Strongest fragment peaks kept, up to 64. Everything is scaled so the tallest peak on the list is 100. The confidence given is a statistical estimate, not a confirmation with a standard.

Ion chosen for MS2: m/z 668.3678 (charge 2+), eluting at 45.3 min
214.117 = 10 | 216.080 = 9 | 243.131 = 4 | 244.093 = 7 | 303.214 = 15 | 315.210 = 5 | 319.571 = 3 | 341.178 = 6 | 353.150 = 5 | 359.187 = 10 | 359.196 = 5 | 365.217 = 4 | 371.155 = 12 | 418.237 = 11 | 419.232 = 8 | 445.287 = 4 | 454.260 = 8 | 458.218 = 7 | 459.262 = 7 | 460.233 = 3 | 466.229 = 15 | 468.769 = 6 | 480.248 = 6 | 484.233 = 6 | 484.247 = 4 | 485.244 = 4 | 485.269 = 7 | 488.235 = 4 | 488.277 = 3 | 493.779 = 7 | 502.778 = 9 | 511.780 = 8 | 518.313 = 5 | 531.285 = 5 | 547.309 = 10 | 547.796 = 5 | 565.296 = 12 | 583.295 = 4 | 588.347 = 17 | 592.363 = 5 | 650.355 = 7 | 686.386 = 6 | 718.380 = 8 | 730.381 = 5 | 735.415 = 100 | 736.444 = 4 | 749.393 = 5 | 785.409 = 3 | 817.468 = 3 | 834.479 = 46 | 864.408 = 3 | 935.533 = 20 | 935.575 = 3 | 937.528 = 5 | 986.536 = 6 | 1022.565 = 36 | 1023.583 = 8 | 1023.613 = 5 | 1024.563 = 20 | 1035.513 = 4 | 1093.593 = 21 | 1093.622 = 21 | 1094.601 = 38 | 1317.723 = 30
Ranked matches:
- EIASTVFAVDKR | secure
Source protein: CarboxypepD_reg-like domain-containing protein (SAMN05444388_11198, A0A1M5TEN5)
Residues: 534-545
Protein's organism: Flavobacterium johnsoniae
Fragment ions: 735.415: y6, 834.479: y7, 1022.565: y9, 1093.593: y10, 935.533: y8, 588.347: y5, 303.214: y2, 418.237: y3, 547.309: y10 2+, 502.778: y9-H2O 2+, 511.780: y9 2+, 718.380: y6-NH3, 419.232: internal TVFA, 459.262: y8-H2O 2+, 730.381: b7-H2O, 243.131: b2, 484.247: b5-H2O, 817.468: y7-NH3

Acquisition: The biological material was derived from Flavobacterium johnsoniae. The protease used was trypsin. The instrument in this experiment was timsTOF Pro.